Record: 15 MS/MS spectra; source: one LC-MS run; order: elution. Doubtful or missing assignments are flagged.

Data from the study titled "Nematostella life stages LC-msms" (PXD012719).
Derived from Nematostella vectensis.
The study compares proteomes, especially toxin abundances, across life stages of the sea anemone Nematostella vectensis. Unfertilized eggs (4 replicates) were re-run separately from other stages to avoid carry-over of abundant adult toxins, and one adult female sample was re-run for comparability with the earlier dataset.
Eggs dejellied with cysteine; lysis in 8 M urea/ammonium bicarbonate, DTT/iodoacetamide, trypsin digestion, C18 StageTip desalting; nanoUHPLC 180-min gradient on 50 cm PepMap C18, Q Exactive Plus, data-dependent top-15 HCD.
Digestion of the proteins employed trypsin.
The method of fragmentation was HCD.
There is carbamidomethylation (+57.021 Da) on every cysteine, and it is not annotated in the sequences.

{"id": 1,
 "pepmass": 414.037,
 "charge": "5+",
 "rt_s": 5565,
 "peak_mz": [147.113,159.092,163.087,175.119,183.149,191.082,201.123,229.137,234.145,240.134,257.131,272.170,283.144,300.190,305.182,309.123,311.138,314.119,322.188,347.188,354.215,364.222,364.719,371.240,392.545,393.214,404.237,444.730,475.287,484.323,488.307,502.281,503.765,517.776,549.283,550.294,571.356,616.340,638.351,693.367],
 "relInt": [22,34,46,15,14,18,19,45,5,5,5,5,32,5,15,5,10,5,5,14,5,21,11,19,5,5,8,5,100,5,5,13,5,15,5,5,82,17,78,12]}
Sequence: KVEQAHIIDWVEKEVIK isolated at M+2
Confidence in the match: about even, 40%
Could also be: -
Peaks accounted for:
* 159.092 = W immonium
* 147.113 = y1
* 364.222 = y6-H2O(2+)
* 347.188 = b6(2+)
* 693.367 = b6
* 300.190 = y5-NH3(2+)
* 488.307 = y4

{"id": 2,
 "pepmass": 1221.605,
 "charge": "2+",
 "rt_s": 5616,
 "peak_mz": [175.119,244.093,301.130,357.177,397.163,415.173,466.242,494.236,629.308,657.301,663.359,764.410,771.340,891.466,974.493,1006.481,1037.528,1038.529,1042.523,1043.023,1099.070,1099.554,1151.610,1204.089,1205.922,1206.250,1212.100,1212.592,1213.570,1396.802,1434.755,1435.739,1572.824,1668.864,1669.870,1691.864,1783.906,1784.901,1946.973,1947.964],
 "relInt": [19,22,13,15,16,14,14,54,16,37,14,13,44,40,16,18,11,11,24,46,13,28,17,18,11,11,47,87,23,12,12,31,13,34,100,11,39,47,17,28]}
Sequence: NEIHYNPHGN[Deamidated]ILCLTGFGNLR isolated at M+2
Confidence in the match: highly likely, 85%
Could also be: -
Chemical formula: C107H162N32O32S
Calculated monoisotopic mass: 2439.1754 Da
Order not fixed by the main ion series: N1-E2, G9-L12, C13-L14, G16-L20
Peaks accounted for:
* 1669.870 = y15
* 1212.592 = precursor-NH3(2+) M+1
* 494.236 = b4
* 1212.100 = precursor-NH3(2+)
* 1784.901 = y16 M+1
* 1043.023 = y18(2+) M+1
* 771.340 = b6
* 1783.906 = y16
* 657.301 = b5
* 1435.739 = y13
* 1947.964 = y17 M+1
* 1042.523 = y18(2+)
* 244.093 = b2
* 175.119 = y1
* 1946.973 = y17
* 629.308 = a5
* 357.177 = b3
* 663.359 = y6
* 415.173 = int(HYN)
* 466.242 = a4
* 301.130 = int(HY)
* 764.410 = y7
* 1099.070 = y19(2+)
* 1572.824 = y14
* 1038.529 = y9 M+1
* 1037.528 = y9

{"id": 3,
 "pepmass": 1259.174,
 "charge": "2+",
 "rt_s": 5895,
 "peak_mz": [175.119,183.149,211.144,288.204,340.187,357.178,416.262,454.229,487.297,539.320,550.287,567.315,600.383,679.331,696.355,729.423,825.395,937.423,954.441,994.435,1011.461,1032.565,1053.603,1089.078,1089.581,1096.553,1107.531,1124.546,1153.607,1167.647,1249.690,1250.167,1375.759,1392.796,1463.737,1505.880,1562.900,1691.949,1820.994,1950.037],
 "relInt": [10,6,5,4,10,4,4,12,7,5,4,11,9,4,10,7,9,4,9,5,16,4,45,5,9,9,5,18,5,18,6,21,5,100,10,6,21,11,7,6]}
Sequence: PIENLEEEGLPKNPNLELAQLR isolated at M+1
Confidence in the match: almost certain, 99%
Could also be: -
Chemical formula: C110H182N30O37
Calculated monoisotopic mass: 2515.3282 Da
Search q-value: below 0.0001
Order not fixed by the main ion series: P1-I2, P11-K12, P14-L16
Peaks accounted for:
* 1392.796 = y12
* 1053.603 = y9
* 1562.900 = y14
* 1250.167 = precursor-NH3(2+)
* 1124.546 = b10
* 1167.647 = y10
* 1011.461 = b9
* 454.229 = b4
* 1691.949 = y15
* 567.315 = b5
* 340.187 = b3
* 696.355 = b6
* 175.119 = y1
* 1463.737 = b13
* 1096.553 = a10
* 600.383 = y5
* 825.395 = b7
* 1089.581 = y19(2+) M+1
* 954.441 = b8
* 1820.994 = y16
* 729.423 = y6
* 487.297 = y4
* 1505.880 = y13
* 183.149 = a2
* 1950.037 = y17
* 1153.607 = y20(2+)
* 1107.531 = b10-NH3
* 994.435 = b9-NH3
* 1375.759 = y12-NH3
* 211.144 = b2
* 1089.078 = y19(2+)
* 539.320 = a5
* 416.262 = y3
* 937.423 = b8-NH3
* 550.287 = b5-NH3
* 357.178 = int(IEN)
* 679.331 = b6-NH3
* 288.204 = y2

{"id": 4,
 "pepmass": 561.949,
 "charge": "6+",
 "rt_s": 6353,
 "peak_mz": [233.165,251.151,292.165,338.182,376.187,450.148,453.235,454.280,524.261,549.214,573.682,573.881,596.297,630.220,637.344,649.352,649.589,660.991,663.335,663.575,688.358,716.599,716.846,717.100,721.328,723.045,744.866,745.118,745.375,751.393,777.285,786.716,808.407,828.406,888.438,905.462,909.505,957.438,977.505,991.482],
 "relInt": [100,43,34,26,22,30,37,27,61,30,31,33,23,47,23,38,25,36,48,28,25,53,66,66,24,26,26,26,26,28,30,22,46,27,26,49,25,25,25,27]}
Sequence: ELFLDVYKEFTPHLQEQYKECVDHVAK isolated at M+1
Confidence in the match: about even, 55%
Could also be: -
Peaks accounted for:
* 660.991 = y16(3+)
* 454.280 = y4
* 828.406 = y7
* 957.438 = y8
* 786.716 = y19(3+)

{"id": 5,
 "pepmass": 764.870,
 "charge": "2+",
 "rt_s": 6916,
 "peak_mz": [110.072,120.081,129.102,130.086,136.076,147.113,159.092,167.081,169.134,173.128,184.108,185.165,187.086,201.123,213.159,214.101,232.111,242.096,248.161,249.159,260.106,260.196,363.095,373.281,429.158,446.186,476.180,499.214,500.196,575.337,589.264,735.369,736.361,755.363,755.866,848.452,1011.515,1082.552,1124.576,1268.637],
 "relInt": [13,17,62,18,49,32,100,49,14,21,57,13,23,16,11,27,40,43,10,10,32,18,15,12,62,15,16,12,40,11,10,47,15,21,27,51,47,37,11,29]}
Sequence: QMWAYICSDLLK isolated at M+1
Confidence in the match: almost certain, 99%
Could also be: -
Chemical formula: C69H106N16O19S2
Calculated monoisotopic mass: 1526.7262 Da
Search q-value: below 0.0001
Order not fixed by the main ion series: Q1-M2, S8-D9
Peaks accounted for:
* 159.092 = W immonium
* 429.158 = b3-NH3
* 129.102 = y1-H2O
* 848.452 = y7
* 136.076 = Y immonium
* 735.369 = y6
* 1011.515 = y8
* 242.096 = b2-H2O
* 232.111 = a2
* 500.196 = b4-NH3
* 1082.552 = y9
* 260.106 = b2
* 147.113 = y1
* 1268.637 = y10
* 755.866 = precursor-H2O(2+) M+1
* 755.363 = precursor-H2O(2+)
* 130.086 = y1-NH3
* 260.196 = y2
* 476.180 = int(ICSD)
* 446.186 = b3
* 363.095 = int(CSD)
* 499.214 = b4-H2O
* 373.281 = y3
* 575.337 = y5

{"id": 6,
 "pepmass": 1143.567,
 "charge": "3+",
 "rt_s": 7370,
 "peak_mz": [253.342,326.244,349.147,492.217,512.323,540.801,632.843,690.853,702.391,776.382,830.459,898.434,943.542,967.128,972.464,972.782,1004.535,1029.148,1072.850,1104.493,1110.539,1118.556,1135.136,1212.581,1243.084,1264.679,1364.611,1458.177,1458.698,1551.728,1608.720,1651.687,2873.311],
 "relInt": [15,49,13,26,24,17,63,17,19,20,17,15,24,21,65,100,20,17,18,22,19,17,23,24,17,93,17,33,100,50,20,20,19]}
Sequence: VLLWPQ[Deamidated]EHPFGNGVSVDGDDPSHIQWILDR isolated at M+1
Confidence in the match: more likely than not, 70%
Could also be: VLLWPQEHPFGNGVSVDGDDPSHIQWILDR isolated at M+2 (less likely, 10%); VLLWPQEHPFGN[Deamidated]GVSVDGDDPSHIQWILDR isolated at M+1 (less likely, 5%)
The extra dalton could be deamidation or an isotope peak.
Peaks accounted for for the first candidate:
* 1458.698 = y26(2+)
* 1264.679 = y10
* 632.843 = y10(2+)
* 326.244 = b3
* 1212.581 = y22(2+)
* 943.542 = y7
* 512.323 = b4
* 776.382 = y13(2+)
* 1004.535 = b8
* 702.391 = y5
* 830.459 = y6
* 540.801 = y8(2+)
* 1243.084 = b23(2+)

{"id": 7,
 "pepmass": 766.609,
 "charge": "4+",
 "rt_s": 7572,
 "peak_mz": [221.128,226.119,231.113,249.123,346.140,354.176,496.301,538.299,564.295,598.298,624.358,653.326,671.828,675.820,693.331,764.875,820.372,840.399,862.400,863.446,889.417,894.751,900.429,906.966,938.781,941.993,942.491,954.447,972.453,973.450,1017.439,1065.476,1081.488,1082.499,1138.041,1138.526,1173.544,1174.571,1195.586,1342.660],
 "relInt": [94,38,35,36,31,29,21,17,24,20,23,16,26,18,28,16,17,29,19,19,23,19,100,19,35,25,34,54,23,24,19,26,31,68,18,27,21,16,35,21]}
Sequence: FTDPQQAIKESCEWFLQNFETCRK isolated at M+1
Confidence in the match: almost certain, 98%
Could also be: -
Chemical formula: C135H200N36O42S2
Calculated monoisotopic mass: 3061.4062 Da
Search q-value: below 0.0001
Order not fixed by the main ion series: P4-Q6, E10-E13, T21-K24
Peaks accounted for:
* 900.429 = y21(3+)
* 221.128 = a2
* 1082.499 = y8
* 954.447 = y7
* 226.119 = int(PQ)
* 249.123 = b2
* 938.781 = y22(3+)
* 1195.586 = y9
* 231.113 = b2-H2O
* 346.140 = b3-H2O
* 1081.488 = y16(2+)
* 354.176 = int(PQQ)
* 840.399 = y6
* 693.331 = y5
* 1065.476 = y8-NH3
* 671.828 = y10(2+)
* 564.295 = y4
* 972.453 = y23(3+)
* 1342.660 = y10
* 1173.544 = y18(2+)
* 598.298 = y9(2+)
* 1017.439 = y15(2+)
* 1138.041 = y17(2+)
* 820.372 = y12-H2O(2+)
* 538.299 = int(PQQAI)
* 764.875 = y11(2+)

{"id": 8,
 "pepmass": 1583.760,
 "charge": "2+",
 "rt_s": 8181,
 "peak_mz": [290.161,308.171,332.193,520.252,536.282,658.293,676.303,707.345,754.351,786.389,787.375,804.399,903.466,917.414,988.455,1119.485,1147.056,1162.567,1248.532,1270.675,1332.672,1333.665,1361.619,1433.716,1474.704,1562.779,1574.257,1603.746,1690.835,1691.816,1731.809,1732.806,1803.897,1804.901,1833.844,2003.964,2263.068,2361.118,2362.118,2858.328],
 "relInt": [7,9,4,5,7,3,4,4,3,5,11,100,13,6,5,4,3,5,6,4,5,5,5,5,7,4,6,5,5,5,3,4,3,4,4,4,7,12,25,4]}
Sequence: GLHPDSFYAMELLEQ[Deamidated]TGLCVVPGNGFGQK isolated at M+1
Confidence in the match: highly likely, 90%
Could also be: -
Chemical formula: C141H213N35O44S2
Calculated monoisotopic mass: 3164.4947 Da
Order not fixed by the main ion series: G1-H3, P4-D5, S6-F7, G17-L18, C19-V20, G23-N24, G25-F26, G27-K29
Peaks accounted for:
* 804.399 = y8
* 2362.118 = b21
* 903.466 = y9
* 787.375 = y8-NH3
* 308.171 = b3
* 536.282 = y5
* 290.161 = b3-H2O
* 1474.704 = b13
* 2263.068 = b20
* 1574.257 = precursor-H2O(2+)
* 1248.532 = b11
* 917.414 = b8
* 1361.619 = b12
* 1162.567 = y11
* 1603.746 = b14
* 1333.665 = y13 M+1
* 520.252 = b5
* 1332.672 = y13
* 1691.816 = y16
* 988.455 = b9
* 1433.716 = y14
* 2003.964 = b18
* 1804.901 = y17
* 1732.806 = b15
* 2858.328 = y26
* 332.193 = y3
* 1119.485 = b10
* 1562.779 = y15
* 707.345 = y7
* 1833.844 = b16
* 754.351 = b7

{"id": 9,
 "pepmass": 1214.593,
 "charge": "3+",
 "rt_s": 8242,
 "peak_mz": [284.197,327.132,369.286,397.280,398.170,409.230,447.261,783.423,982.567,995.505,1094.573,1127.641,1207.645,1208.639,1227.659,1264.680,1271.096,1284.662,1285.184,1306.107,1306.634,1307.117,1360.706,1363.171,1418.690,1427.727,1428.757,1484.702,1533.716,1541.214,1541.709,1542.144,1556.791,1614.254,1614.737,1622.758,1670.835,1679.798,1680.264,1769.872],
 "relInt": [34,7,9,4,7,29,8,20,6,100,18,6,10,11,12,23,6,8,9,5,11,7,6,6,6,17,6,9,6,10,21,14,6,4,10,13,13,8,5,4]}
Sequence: LGIIYNDQLADSMNHWVNEYGLVPDNFLPHR isolated at M+1
Confidence in the match: more likely than not, 80%
Could also be: -
Peaks accounted for:
* 995.505 = y8
* 284.197 = b3
* 409.230 = y3
* 1264.680 = y11
* 1541.709 = y26(2+) M+1
* 783.423 = y6
* 1094.573 = y9
* 1427.727 = y12
* 1670.835 = y14
* 1622.758 = y27(2+)
* 1208.639 = y10 M+1
* 1541.214 = y26(2+)
* 1207.645 = y10
* 369.286 = a4
* 447.261 = int(GIIY)
* 327.132 = int(PDN)
* 1363.171 = b24-H2O(2+)
* 1556.791 = y13
* 1306.107 = y22(2+)
* 397.280 = b4
* 1769.872 = y15
* 1614.254 = y27-NH3(2+)

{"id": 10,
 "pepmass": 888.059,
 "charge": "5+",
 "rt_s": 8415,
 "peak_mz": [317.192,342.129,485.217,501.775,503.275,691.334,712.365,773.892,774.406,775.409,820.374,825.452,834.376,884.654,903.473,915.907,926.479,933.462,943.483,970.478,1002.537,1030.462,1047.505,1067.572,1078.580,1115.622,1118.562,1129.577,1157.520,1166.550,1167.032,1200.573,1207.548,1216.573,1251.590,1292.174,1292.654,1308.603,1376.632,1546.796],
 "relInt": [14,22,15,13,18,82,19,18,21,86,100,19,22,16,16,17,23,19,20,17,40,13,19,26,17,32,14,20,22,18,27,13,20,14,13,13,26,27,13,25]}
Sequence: HHVQNHTDLGEEAQAYILKGELVPDELMVDLILHELDAK isolated at M+3
Confidence in the match: about even, 60%
Could also be: -
Peaks accounted for:
* 834.376 = b15(2+)
* 825.452 = y7
* 712.365 = y6
* 915.907 = b16(2+)
* 485.217 = b8(2+)
* 1292.174 = b23(2+)

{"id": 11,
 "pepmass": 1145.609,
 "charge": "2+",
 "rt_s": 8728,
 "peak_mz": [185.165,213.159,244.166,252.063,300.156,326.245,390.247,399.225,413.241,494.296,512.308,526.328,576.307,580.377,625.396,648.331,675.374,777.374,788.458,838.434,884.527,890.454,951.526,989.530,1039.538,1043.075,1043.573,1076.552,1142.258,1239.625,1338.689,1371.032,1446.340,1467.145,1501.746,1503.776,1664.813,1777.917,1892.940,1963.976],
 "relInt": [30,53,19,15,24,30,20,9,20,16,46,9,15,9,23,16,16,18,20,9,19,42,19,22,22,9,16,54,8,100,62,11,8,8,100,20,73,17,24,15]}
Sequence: VLLADLYYVYSVLEEESRK isolated at M+1
Confidence in the match: almost certain, 99%
Could also be: -
Chemical formula: C106H165N23O33
Calculated monoisotopic mass: 2288.1940 Da
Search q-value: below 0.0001
Order not fixed by the main ion series: V1-L2, S17-K19
Peaks accounted for:
* 1501.746 = y12
* 1239.625 = y10
* 1664.813 = y13
* 1338.689 = y11
* 1076.552 = y9
* 213.159 = b2
* 512.308 = b5
* 890.454 = y7
* 185.165 = a2
* 326.245 = b3
* 1892.940 = y15
* 300.156 = int(LAD)
* 625.396 = b6
* 989.530 = y8
* 390.247 = y3
* 413.241 = int(LLAD)
* 788.458 = b7
* 951.526 = b8
* 777.374 = y6
* 1777.917 = y14
* 648.331 = y5
* 494.296 = b5-H2O
* 1963.976 = y16

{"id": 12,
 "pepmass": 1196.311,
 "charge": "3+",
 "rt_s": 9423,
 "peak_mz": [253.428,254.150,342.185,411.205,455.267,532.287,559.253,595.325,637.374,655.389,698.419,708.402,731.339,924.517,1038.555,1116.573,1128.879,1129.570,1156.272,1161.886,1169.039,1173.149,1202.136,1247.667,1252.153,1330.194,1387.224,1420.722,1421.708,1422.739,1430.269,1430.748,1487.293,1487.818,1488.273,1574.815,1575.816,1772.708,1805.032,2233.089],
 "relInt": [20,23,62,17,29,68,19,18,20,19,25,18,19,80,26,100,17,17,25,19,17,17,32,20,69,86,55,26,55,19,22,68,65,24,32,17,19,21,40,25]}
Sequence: ASIPMILSLGVTGLPFAGADVGGFFKNPEPELLAR isolated at M+2
Confidence in the match: about even, 60%
Could also be: -
Peaks accounted for:
* 1116.573 = y21(2+)
* 1330.194 = y26(2+)
* 924.517 = y8
* 1252.153 = y24(2+)
* 342.185 = int(IPM)
* 455.267 = int(IPMI)
* 1038.555 = y9
* 698.419 = y6
* 254.150 = b3-H2O
* 1575.816 = y14 M+1
* 559.253 = int(PFAGAD)
* 595.325 = b6-H2O
* 1574.815 = y14

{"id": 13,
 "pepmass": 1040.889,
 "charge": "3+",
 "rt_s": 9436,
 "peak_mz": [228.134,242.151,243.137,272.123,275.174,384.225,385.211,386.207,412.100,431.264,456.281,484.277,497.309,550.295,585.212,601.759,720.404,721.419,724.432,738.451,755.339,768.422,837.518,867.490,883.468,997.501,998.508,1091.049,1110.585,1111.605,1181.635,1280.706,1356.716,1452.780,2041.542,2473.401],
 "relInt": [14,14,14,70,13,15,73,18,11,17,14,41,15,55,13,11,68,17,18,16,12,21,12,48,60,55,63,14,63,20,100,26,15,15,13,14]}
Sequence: AAELVGLNVLQIMNSNTAVALNYGLFQQK isolated at M+1
Confidence in the match: more likely than not, 80%
Could also be: AAELVGLNVLQIMN[Deamidated]SNTAVALNYGLFQQK (less likely, 5%); AAELVGLNVLQIMNSN[Deamidated]TAVALNYGLFQQK (less likely, 5%)
The extra dalton could be deamidation or an isotope peak.
Peaks accounted for for the first candidate:
* 1181.635 = y10
* 385.211 = b4
* 272.123 = b3
* 720.404 = y6
* 998.508 = y8 M+1
* 1110.585 = y9
* 883.468 = y7
* 550.295 = y4
* 997.501 = y8
* 867.490 = b9
* 484.277 = b5
* 1280.706 = y11
* 768.422 = b8
* 386.207 = y3-NH3
* 384.225 = int(VGLN)
* 1452.780 = y13
* 242.151 = int(LQ)
* 228.134 = int(LN)
* 456.281 = a5
* 275.174 = y2

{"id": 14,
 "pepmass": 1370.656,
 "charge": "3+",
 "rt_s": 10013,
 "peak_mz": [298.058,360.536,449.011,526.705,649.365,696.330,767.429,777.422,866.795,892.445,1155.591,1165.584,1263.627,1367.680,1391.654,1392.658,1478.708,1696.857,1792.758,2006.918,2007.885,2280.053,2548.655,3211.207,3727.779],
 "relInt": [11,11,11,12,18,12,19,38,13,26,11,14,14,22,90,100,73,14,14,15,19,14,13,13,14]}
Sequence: EWDAPEKADILVSELLGSFGDNELSPECLDGAQNFLK isolated at M+3
Confidence in the match: more likely than not, 65%
Could also be: EWDAPEKADILVSELLGSFGDN[Deamidated]ELSPECLDGAQNFLK isolated at M+2 (less likely, 25%)
The extra dalton could be deamidation or an isotope peak.
Peaks accounted for for the first candidate:
* 1392.658 = y12 M+1
* 1391.654 = y12
* 1478.708 = y13
* 777.422 = y7
* 892.445 = y8
* 1367.680 = b12
* 649.365 = y5
* 2006.918 = y18
* 1165.584 = y10
* 1696.857 = b15
* 2280.053 = y21-H2O
* 696.330 = y12(2+)

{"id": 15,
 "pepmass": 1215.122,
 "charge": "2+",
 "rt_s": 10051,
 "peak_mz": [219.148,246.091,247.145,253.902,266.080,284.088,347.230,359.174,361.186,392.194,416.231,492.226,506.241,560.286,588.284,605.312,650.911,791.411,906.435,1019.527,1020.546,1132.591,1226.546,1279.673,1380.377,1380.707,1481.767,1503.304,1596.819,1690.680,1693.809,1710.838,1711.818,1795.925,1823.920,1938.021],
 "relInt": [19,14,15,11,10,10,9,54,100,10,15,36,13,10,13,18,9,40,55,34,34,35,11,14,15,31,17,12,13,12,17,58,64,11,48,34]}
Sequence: FVNMLINDTTFLLDESLDSLK isolated at M+1
Confidence in the match: almost certain, 99%
Could also be: -
Chemical formula: C109H174N24O36S
Calculated monoisotopic mass: 2427.2243 Da
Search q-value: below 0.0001
Order not fixed by the main ion series: F1-V2, E15-D18, S19-K21
Peaks accounted for:
* 361.186 = b3
* 1710.838 = y15
* 906.435 = y8
* 359.174 = int(NML)
* 1823.920 = y16
* 791.411 = y7
* 492.226 = b4
* 1132.591 = y10
* 1019.527 = y9
* 1380.707 = y12
* 219.148 = a2
* 605.312 = b5
* 1693.809 = y15-NH3
* 1481.767 = y13
* 247.145 = b2
* 246.091 = int(NM)
* 1279.673 = y11
* 1596.819 = y14
* 588.284 = b5-NH3
* 347.230 = y3